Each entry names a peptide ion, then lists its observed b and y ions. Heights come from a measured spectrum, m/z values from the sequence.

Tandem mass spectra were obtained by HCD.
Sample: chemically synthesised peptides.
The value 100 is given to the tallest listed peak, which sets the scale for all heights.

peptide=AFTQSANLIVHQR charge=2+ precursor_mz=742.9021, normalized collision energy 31
175.12 26 y1
219.11 53 b2
303.18 31 y2
320.16 14 b3
440.24 69 y3
535.25 5 b5
539.30 62 y4
583.33 8 y10++
633.85 26 y11++
652.39 52 y5
707.38 6 y12++
765.47 23 y6
833.42 9 b8
879.52 52 y7
950.55 63 y8
1037.59 100 y9
1165.64 30 y10
1266.69 30 y11

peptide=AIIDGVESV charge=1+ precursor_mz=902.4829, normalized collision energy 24
185.13 7 b2
205.12 1 y2
298.21 5 b3
334.16 11 y3
413.24 11 b4
433.23 3 y4
470.26 27 b5
490.25 12 y5
569.33 100 b6
605.28 31 y6
698.37 78 b7
718.36 32 y7
785.40 47 b8

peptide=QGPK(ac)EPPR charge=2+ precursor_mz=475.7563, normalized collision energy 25
175.12 4 y1
186.09 3 b2
272.17 4 y2
283.14 17 b3
369.22 100 y3
383.22 47 y6++
411.73 8 y7++
498.27 29 y4
582.29 4 b5
668.37 3 y5
765.43 8 y6
822.45 3 y7